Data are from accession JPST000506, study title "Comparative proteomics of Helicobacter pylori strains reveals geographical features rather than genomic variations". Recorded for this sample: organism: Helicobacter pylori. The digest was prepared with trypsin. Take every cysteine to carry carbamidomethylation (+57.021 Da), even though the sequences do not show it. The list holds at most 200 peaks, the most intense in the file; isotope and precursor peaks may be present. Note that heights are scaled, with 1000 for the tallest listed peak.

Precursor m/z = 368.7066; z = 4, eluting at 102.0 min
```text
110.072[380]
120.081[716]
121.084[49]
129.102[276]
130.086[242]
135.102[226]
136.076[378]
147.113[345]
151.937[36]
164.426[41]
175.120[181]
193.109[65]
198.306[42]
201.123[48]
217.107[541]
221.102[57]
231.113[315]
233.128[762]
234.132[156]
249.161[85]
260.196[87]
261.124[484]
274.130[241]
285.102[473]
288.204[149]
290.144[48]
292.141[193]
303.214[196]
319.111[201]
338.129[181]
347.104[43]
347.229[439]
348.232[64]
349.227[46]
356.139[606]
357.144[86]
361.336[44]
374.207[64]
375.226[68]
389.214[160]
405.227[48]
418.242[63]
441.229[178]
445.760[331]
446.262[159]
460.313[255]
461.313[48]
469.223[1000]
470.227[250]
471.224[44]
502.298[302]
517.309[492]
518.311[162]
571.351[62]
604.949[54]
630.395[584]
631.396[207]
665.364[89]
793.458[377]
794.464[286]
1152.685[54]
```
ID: HM(+15.99)ALIPYIVDRK (confidence 99%)
Modifications: oxidation on M2; Calculated monoisotopic mass: 1470.8017 Da; Mass error: -3.0 ppm; Intensity explained: 67%; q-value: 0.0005; Taxon: Helicobacter pylori
Identified fragments: 110.072 is immonium H, 129.102 is y(1)-18, 130.086 is y(1)-17, 136.076 is immonium Y, 147.113 is y(1), 221.102 is b(2)-64, 233.128 is int PY-28, 234.132 is int PY-28 isotope, 261.124 is int PY, 285.102 is b(2), 292.141 is b(3)-64, 303.214 is y(2), 338.129 is b(3)-18, 356.139 is b(3), 357.144 is b(3) isotope, 374.207 is int IPY, 405.227 is b(4)-64, 418.242 is y(3), 441.229 is a(4), 445.760 is y(7)^2+, 446.262 is y(7)^2+ isotope, 469.223 is b(4), 470.227 is b(4) isotope, 502.298 is y(8)^2+, 517.309 is y(4), 518.311 is b(5)-64, 630.395 is y(5), 631.396 is y(5) isotope, 793.458 is y(6), 794.464 is y(6) isotope